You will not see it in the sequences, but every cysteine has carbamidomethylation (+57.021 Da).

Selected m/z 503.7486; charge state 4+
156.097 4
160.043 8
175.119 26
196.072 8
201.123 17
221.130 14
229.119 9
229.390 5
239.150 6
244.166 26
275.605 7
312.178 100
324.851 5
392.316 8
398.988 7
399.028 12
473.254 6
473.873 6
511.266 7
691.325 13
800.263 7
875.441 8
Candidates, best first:
#1 VEVRPM[Oxidation]M[Oxidation]YVALTYDHR 0.90
Modified residues: oxidation on M6 and oxidation on M7; Mass error: -0.1 ppm; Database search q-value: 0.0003; From protein: Dihydrolipoyllysine-residue succinyltransferase component of 2-oxoglutarate dehydrogenase complex, mitochondrial (Dlst, Q9D2G2); Precursor neutral mass: 2010.965 Da
Fragment ions: 175.119 y1+, 201.123 a2+, 229.119 b2+, 312.178 y2+, 691.325 y5+, 875.441 y7+

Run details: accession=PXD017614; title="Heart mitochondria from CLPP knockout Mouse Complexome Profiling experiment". The specimen is from Mus musculus. The proteins were cleaved with trypsin. Acquisition was done on Q Exactive. The software merged each recognised isotope cluster into one peak at charge 1.